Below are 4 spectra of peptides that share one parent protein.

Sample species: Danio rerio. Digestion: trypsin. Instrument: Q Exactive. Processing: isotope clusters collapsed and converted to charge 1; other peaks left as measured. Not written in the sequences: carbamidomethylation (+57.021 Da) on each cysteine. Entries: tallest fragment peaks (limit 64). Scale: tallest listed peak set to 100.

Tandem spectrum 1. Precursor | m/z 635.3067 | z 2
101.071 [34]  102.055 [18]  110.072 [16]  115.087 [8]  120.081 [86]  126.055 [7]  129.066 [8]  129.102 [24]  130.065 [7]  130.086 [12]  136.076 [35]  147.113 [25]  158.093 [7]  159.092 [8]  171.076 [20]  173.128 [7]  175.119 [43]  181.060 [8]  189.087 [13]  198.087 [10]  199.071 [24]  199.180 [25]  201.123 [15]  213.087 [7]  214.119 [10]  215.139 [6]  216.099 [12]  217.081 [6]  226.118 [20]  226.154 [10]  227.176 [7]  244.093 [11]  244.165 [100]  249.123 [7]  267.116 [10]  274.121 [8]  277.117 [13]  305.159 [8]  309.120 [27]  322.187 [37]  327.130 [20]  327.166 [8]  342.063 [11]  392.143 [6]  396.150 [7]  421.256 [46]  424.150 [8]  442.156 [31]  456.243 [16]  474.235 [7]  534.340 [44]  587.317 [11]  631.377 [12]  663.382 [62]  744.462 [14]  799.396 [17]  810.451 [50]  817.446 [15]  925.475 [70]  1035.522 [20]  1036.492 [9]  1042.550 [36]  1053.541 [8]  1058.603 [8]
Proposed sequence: ESQDFEIVFR (almost certain, 99%)
Fragment ions:
101.071: immonium Q
102.055: a1
120.081: immonium F
158.093: y1-NH3
175.119: y1
189.087: a2
198.087: SQ-H2O internal
199.071: b2-H2O
216.099: SQ internal
217.081: b2
244.093: QD internal
249.123: FE-CO internal
277.117: FE internal
305.159: y2-NH3
322.187: y2
327.130: b3-H2O
392.143: DFE internal
421.256: y3
442.156: b4-H2O
534.340: y4
663.382: y5
810.451: y6
925.475: y7
1035.522: y8-H2O
1053.541: y8

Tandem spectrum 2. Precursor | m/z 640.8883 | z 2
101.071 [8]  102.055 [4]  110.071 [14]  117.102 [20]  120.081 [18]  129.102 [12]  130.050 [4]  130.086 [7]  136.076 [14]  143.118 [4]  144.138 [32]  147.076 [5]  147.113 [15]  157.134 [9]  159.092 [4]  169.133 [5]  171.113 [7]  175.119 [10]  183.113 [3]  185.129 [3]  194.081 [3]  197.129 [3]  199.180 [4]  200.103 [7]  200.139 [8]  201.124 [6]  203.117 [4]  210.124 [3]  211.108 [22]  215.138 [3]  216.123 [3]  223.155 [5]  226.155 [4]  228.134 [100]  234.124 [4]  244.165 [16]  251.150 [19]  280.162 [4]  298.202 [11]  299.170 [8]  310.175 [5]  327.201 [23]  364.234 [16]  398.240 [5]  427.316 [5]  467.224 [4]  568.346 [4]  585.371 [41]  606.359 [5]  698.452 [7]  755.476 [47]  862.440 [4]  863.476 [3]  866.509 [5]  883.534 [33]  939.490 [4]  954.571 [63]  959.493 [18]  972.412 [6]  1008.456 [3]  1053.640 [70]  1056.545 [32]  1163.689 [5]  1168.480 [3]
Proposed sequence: VQVAQGLPVTLR (almost certain, 99%)
Fragment ions:
101.071: immonium Q
143.118: VA-CO internal
169.133: PV-CO internal
171.113: VA internal
175.119: y1
183.113: VT-H2O internal
197.129: PV internal
200.103: AQ internal
200.139: a2
201.124: VT internal
210.124: b2-H2O
211.108: b2-NH3
215.138: TL internal
228.134: b2
299.170: QVA internal
310.175: b3-NH3
327.201: b3
398.240: b4
568.346: y5-NH3
585.371: y5
698.452: y6
755.476: y7
866.509: y8-NH3
883.534: y8
954.571: y9
1053.640: y10
1163.689: y11-H2O

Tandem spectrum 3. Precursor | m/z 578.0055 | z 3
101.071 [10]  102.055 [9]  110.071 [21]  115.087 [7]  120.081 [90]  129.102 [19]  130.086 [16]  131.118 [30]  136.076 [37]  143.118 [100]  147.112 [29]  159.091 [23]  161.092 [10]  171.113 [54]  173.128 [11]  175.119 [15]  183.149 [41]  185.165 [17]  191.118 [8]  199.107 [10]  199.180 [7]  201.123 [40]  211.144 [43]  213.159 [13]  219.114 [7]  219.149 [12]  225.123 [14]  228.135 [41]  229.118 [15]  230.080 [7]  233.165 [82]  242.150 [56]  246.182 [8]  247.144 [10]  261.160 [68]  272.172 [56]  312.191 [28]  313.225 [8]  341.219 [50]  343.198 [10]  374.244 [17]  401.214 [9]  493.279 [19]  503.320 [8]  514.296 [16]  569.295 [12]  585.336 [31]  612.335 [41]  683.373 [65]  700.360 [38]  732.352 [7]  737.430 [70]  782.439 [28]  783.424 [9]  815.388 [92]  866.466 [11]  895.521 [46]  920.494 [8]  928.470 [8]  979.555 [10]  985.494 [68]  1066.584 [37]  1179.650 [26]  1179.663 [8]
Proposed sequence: LQTPIISIEPHSAVVK (almost certain, 99%)
Fragment ions:
101.071: immonium Q
102.055: immonium E
110.071: immonium H
129.102: y1-H2O
130.086: y1-NH3
147.112: y1
173.128: y3 2+
225.123: b2-NH3
242.150: b2
246.182: y2
343.198: b3
503.320: y5
737.430: y7
866.466: y8
979.555: y9
1066.584: y10
1179.663: y11

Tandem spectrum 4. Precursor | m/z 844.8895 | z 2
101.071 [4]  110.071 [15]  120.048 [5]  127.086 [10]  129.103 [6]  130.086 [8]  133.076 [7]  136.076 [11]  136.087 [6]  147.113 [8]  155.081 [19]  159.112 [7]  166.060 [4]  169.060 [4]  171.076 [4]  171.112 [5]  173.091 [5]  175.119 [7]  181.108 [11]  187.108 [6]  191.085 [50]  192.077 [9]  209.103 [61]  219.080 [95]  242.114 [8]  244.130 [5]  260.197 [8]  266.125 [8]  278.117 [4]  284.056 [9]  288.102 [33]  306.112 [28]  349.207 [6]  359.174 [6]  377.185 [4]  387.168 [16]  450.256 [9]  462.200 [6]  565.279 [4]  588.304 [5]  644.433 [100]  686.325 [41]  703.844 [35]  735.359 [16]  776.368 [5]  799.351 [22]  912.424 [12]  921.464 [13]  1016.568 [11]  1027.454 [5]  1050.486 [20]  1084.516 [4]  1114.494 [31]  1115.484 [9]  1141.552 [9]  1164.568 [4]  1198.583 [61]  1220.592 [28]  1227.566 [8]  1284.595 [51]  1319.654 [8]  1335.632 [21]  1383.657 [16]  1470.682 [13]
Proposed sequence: M(ox)ASVGLSDISM(ox)DTTTK (almost certain, 99%)
Fragment ions:
120.048: a1
129.103: y1-H2O
130.086: y1-NH3
147.113: y1
155.081: b2-CH4SO
159.112: SV-CO internal
171.112: GL internal
187.108: SV internal
191.085: a2
219.080: b2
242.114: b3-CH4SO
244.130: SVG internal
278.117: a3
288.102: b3-H2O
306.112: b3
349.207: y3
387.168: b4-H2O
450.256: y4
462.200: b5
565.279: y5
799.351: y7
912.424: y8
1027.454: y9
1050.486: y10-CH4SO
1114.494: y10
1220.592: y12-CH4SO
1227.566: y11
1284.595: y12
1383.657: y13
1470.682: y14

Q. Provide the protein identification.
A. Basement membrane-specific heparan sulfate proteoglycan core protein isoform X1 (hspg2, A0A8M9PWV8).